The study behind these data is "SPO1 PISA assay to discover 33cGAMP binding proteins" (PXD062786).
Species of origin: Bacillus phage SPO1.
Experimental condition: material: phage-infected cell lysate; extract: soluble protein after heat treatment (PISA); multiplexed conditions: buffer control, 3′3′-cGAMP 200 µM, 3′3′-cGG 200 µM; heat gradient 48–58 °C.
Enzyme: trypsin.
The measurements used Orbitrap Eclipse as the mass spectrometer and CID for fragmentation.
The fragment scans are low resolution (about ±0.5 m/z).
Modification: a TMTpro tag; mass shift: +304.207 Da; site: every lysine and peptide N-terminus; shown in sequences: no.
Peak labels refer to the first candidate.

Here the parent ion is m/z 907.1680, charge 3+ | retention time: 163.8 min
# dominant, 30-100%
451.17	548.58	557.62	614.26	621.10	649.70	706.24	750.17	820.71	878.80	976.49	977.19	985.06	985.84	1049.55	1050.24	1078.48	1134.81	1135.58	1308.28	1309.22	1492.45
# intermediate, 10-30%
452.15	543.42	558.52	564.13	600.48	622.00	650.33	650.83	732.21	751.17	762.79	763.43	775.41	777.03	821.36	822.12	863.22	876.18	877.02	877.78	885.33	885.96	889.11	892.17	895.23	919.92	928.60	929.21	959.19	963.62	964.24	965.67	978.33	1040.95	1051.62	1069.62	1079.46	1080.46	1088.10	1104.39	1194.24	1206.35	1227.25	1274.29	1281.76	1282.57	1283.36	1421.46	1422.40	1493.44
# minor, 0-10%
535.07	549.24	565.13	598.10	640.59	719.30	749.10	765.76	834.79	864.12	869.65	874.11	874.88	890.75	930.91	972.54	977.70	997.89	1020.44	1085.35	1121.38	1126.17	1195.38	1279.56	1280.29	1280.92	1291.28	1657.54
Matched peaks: [(451.17, "y1"), (452.15, "y1+i"), (535.07, "b2"), (557.62, "b7²⁺"), (564.13, "y2"), (565.13, "y2+i"), (614.26, "b8²⁺"), (621.10, "y3"), (622.00, "y3+i"), (640.59, "b9-H2O²⁺"), (649.70, "b9²⁺"), (706.24, "b10²⁺"), (732.21, "y4-H2O"), (750.17, "y4"), (751.17, "y4+i"), (763.43, "b11²⁺"), (777.03, "b4"), (820.71, "b12²⁺"), (863.22, "y5"), (864.12, "y5+i"), (876.18, "b5"), (877.02, "b5+i"), (878.80, "b13²⁺"), (919.92, "b14-H2O²⁺"), (928.60, "b14²⁺"), (959.19, "b6-H2O"), (964.24, "y6"), (977.19, "b6"), (985.84, "b15²⁺"), (1040.95, "b16-H2O²⁺"), (1050.24, "b16²⁺"), (1078.48, "b17²⁺"), (1134.81, "b18²⁺"), (1194.24, "y8"), (1195.38, "y8+i"), (1227.25, "b8"), (1291.28, "y9-NH3"), (1308.28, "y9"), (1309.22, "y9+i"), (1421.46, "y10"), (1422.40, "y10+i"), (1492.45, "y11"), (1493.44, "y11+i")]
Proposed sequence: TELEVTHIAINDDTIEGLK - 0.99
Modifications: only the fixed ones
Molecular formula: C107[13C]14H201N25[15N]4O40
Explained intensity: 64%
Backbone bonds with an ion: 16 of 18
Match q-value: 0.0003
Neutral mass: 2718.482 Da